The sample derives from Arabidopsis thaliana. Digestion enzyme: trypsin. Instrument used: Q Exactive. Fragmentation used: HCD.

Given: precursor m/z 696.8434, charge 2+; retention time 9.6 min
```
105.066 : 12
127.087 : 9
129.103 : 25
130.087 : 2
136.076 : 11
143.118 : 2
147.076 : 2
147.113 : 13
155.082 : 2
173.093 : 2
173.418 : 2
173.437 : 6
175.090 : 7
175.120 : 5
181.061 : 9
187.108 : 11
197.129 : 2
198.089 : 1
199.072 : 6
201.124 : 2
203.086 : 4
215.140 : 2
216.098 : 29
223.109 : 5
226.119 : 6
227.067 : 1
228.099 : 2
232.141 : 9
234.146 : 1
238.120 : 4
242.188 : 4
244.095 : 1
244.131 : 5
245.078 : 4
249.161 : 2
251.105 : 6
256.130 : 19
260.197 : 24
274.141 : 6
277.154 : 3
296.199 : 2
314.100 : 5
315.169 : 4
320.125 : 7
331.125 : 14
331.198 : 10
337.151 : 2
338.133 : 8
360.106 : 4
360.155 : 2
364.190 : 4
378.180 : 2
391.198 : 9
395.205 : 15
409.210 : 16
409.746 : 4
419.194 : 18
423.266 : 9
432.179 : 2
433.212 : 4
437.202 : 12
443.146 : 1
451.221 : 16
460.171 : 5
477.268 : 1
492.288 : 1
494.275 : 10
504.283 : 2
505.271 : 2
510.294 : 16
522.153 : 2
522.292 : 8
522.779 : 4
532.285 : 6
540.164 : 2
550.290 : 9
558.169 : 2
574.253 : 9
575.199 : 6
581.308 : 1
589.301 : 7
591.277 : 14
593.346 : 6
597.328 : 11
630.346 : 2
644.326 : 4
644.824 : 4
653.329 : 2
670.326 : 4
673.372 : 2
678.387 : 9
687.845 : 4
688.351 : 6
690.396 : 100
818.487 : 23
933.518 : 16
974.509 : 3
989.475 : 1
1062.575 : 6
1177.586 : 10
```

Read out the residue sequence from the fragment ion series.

The neutral mass is 1391.672 Da for the 2+ precursor at m/z 696.8434.

y series from the C-terminal end, starting value H2O + H+ (19.018):
y1 175.120: +156.102 = R
y2 232.141: +57.021 = G
y3 395.205: +163.064 = Y
y4 494.275: +99.070 = V
y5 593.346: +99.071 = V
y6 690.396: +97.050 = P
y7 818.487: +128.091 = K
y8 933.518: +115.031 = D
y9 1062.575: +129.057 = E
y10 1177.586: +115.011 = D
What is left from the last y ion to MH+: 215.09 = a mass that would fit N + T, or Q + S

b series read N-terminus first; origin at a proton (1.007):
b2 216.098: +215.091 = a mass that would fit N + T, or Q + S
b3 331.125: +115.027 = D
b4 460.171: +129.046 = E
b5 575.199: +115.028 = D

Reading, N- to C-terminus: {215.091}DEDKPVVYGR (unresolved stretches are given as masses).

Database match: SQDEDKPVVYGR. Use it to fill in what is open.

- SQ: calculated 215.091, observed 215.091
The whole peptide comes to 1391.668 Da, against 1391.672 measured.

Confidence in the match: high
Identified fragments: 690.396 y6; 216.098 b2; 818.487 y7; 933.518 y8; 395.205 y3; 331.125 b3; 136.076 imm(Y); 1177.586 y10; 494.275 y4; 232.141 y2; 589.301 y10^2; 1062.575 y9; 688.351 precursor-H2O^2 iso1; 199.072 b2-NH3; 593.346 y5; 575.199 b5; 175.120 y1; 244.131 int. DK; 314.100 b3-NH3; 460.171 b4; 245.078 int. DE; 522.779 y9-H2O^2; 644.824 y11-NH3^2; 644.326 y11-H2O^2; 360.106 int. DED; 687.845 precursor-H2O^2; 409.746 y7^2; 296.199 int. PVV; 197.129 int. PV; 673.372 y6-NH3; 378.180 y3-NH3; 558.169 b5-NH3; 653.329 y11^2; 443.146 b4-NH3; 244.095 int. QD; 198.089 b2-H2O; 227.067 int. DE-H2O